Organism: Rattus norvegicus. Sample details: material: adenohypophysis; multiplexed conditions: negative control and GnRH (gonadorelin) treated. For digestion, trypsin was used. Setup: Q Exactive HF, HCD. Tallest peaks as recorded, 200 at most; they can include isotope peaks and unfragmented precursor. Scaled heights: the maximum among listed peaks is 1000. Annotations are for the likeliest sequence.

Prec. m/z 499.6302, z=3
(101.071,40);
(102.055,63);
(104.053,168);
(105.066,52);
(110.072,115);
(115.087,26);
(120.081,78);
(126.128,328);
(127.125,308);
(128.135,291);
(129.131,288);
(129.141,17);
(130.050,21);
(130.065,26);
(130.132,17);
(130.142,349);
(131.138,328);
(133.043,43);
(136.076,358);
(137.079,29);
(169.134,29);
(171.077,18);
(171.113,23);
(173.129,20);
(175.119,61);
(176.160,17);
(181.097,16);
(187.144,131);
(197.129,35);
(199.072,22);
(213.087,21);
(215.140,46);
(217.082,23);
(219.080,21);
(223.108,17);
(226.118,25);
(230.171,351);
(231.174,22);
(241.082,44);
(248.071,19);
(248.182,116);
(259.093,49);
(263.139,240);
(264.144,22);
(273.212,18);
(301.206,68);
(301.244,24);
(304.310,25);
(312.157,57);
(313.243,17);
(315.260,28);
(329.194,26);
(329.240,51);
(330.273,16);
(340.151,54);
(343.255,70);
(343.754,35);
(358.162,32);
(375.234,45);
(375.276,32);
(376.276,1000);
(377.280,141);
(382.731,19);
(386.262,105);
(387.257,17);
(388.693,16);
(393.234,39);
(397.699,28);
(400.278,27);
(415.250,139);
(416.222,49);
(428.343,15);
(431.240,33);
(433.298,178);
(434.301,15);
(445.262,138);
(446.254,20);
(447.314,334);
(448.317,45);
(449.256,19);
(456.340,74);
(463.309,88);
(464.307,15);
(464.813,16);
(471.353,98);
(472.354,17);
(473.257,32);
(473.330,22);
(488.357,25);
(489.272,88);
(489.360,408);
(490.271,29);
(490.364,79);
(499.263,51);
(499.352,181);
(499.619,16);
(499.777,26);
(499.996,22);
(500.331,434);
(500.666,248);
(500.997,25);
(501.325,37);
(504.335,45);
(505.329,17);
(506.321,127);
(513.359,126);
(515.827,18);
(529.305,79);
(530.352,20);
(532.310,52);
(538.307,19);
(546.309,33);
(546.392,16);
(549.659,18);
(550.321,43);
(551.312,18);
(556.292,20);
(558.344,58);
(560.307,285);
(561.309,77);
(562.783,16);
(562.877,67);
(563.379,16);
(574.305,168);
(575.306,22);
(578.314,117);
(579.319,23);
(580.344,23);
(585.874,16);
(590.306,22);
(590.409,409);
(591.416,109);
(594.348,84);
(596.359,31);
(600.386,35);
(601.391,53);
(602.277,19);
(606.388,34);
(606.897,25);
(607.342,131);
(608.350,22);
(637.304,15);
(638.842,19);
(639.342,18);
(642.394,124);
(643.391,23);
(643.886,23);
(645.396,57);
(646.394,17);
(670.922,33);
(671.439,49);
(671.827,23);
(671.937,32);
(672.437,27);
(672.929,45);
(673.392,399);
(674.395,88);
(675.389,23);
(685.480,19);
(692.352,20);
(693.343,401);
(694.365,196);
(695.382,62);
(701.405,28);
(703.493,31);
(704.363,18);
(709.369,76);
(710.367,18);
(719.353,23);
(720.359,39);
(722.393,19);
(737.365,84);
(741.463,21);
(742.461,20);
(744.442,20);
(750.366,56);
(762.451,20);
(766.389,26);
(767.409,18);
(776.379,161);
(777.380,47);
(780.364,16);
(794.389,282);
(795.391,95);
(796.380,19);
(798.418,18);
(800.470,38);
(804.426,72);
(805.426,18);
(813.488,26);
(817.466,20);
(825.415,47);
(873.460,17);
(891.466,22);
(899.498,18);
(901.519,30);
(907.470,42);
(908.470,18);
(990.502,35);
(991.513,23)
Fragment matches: [(126.128, "tag reporter"), (127.125, "tag reporter"), (128.135, "tag reporter"), (129.131, "tag reporter"), (129.141, "tag reporter"), (130.132, "tag reporter"), (130.142, "tag reporter"), (131.138, "tag reporter"), (136.076, "imm(Y)"), (137.079, "imm(Y) isotope"), (230.171, "cleaved tag"), (231.174, "cleaved tag isotope"), (273.212, "a1"), (301.206, "b1"), (376.276, "y1"), (377.280, "y1 isotope"), (387.257, "a2"), (415.250, "b2"), (471.353, "y2-H2O"), (472.354, "y2-H2O isotope"), (489.360, "y2"), (490.364, "y2 isotope"), (550.321, "a3"), (560.307, "b3-H2O"), (561.309, "b3-H2O isotope"), (578.314, "b3"), (579.319, "b3 isotope"), (590.409, "y3"), (591.416, "y3 isotope"), (685.480, "y4-H2O"), (693.343, "b4"), (703.493, "y4"), (766.389, "a5"), (776.379, "b5-H2O"), (777.380, "b5-H2O isotope"), (794.389, "b5"), (795.391, "b5 isotope"), (907.470, "b6"), (908.470, "b6 isotope"), (990.502, "b7-H2O"), (991.513, "b7-H2O isotope")]
Match: [+229.1629]-ANYDTLTLK[+229.1629], near certain, 99%
Molecular formula: C62[13C]8H115N13[15N]2O20 | Calculated monoisotopic mass: 1495.8652 Da | Bond coverage: 8 of 8 | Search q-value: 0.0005 | Organism: Rattus norvegicus | Measured neutral mass: 1495.869 Da
Probable second peptide in the scan: [+229.1629]-VC[+57.0215]ALMSC[+57.0215]AK[+229.1629] (3+), giving y2 447.314, b2 489.272, y3 607.342, b4 673.392, y5 825.415, b6 891.466